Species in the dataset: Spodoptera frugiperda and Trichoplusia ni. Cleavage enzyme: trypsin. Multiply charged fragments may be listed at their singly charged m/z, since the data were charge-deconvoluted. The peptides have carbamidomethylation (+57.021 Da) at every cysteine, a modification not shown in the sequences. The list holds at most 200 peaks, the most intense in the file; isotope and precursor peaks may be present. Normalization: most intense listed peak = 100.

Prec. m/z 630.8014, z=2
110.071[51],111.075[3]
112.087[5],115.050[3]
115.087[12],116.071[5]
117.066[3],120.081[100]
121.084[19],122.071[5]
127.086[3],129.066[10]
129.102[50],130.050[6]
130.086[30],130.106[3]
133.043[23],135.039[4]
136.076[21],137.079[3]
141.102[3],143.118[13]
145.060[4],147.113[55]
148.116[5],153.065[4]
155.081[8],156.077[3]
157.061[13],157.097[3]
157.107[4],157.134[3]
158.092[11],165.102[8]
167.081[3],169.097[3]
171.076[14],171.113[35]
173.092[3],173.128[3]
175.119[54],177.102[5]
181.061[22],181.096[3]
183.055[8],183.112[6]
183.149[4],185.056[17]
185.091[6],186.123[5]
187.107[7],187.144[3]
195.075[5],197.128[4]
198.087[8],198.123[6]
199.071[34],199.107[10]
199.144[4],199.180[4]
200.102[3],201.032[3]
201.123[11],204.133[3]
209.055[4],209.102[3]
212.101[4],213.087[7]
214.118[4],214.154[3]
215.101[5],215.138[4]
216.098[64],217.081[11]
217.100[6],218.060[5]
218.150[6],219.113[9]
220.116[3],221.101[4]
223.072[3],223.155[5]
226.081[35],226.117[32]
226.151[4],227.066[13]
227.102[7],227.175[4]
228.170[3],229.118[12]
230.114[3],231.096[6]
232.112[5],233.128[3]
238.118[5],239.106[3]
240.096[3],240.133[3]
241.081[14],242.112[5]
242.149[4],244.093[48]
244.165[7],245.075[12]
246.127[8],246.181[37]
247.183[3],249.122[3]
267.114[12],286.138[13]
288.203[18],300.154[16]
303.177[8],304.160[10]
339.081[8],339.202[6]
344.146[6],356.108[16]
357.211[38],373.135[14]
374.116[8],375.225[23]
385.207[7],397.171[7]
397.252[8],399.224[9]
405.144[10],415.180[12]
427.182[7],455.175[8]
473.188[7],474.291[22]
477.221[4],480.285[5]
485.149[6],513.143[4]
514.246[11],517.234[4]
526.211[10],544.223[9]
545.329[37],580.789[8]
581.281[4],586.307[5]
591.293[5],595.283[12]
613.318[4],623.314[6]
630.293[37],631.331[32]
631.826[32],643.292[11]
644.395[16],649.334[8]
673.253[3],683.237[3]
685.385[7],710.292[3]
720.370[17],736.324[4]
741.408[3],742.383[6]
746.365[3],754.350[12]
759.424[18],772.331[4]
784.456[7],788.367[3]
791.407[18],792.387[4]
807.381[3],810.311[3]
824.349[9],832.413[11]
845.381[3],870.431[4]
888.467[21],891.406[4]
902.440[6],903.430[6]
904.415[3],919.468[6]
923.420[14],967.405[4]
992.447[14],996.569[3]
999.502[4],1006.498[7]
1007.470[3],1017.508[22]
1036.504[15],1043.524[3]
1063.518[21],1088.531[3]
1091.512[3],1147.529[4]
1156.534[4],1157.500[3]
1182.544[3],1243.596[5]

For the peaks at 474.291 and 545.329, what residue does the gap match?
Difference 71.038, in line with alanine (A) (residue mass 71.037).

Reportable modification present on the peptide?
No.

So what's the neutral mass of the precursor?
The value is 1259.588 Da, the product of (m/z − 1.00728) and 2.

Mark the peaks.
y1 +K 147.113 | y2 +V 246.181 | y3 +E 375.225 | y4 +V 474.291 | y5 +A 545.329 | y6 +V 644.395 | y7 +D 759.424 | y8 +E 888.467 | y9 +E 1017.508 | b2 +NE 244.093 | b3 +E 373.135 | y1-H2O 129.102 | y1-NH3 130.086 | y2-H2O 228.170 | y3-H2O 357.211 | y7-H2O 741.408 | y9-H2O 999.502 | b2-H2O 226.081 | b2-NH3 227.066 | b3-NH3 356.108 | b4-NH3 485.149 | a2 216.098 | int(DVA) 286.138 | int(AVE) 300.154 | int(EDV) 344.146 | int(DVAV) 385.207 | int(VAVE) 399.224 | int(EDVA) 415.180 | int(EEDV) 473.188 | y1-H2O 13C 130.106 | y1 13C 148.116 | a2 13C 217.100 | y2 13C 247.183

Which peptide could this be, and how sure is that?
NEEEDVAVEVK
Match confidence: 99%

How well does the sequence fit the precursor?
The expected m/z is 630.8013, making the error +0.1 ppm.

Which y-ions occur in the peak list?
y1, y2, y3, y4, y5, y6, y7, y8 and y9.